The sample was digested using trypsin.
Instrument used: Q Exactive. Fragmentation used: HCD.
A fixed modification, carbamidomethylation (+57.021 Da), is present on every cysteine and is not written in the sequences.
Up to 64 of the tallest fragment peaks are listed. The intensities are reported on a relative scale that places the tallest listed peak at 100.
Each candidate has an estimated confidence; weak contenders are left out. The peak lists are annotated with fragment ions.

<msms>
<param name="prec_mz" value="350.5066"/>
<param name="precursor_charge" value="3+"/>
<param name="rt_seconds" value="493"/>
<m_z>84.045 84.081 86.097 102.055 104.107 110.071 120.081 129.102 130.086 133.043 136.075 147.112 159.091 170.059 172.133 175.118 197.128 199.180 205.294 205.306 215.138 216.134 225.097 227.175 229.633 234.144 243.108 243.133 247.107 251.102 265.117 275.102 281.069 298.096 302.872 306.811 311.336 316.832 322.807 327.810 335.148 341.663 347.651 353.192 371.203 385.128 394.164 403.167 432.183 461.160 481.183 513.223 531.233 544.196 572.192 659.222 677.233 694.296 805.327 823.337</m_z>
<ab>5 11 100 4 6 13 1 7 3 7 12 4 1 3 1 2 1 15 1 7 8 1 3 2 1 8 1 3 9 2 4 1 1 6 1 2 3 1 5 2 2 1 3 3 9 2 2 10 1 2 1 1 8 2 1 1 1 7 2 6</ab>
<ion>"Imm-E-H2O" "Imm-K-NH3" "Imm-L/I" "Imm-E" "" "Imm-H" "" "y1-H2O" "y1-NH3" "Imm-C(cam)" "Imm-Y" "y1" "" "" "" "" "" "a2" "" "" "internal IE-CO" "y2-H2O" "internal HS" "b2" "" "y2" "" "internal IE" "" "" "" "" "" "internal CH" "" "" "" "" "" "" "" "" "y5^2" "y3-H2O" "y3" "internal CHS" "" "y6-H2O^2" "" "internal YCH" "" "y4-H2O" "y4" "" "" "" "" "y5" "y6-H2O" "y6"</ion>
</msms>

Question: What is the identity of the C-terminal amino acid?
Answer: Lysine [K].

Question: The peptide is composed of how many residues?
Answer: It has 8 residues.

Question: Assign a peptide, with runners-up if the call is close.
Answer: LIEYCHSK
Probability correct: 0.99

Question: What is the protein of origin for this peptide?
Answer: Aldo-keto reductase family 1 member B1 (Akr1b1, P45376), residues 196 to 203.

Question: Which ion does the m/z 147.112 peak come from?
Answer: m/z 147.112 is assigned as y1, that is, the last residue (K), charge 1+.

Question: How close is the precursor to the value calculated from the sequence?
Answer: Taking 350.5077 as the calculated m/z, the error equals -3.0 ppm.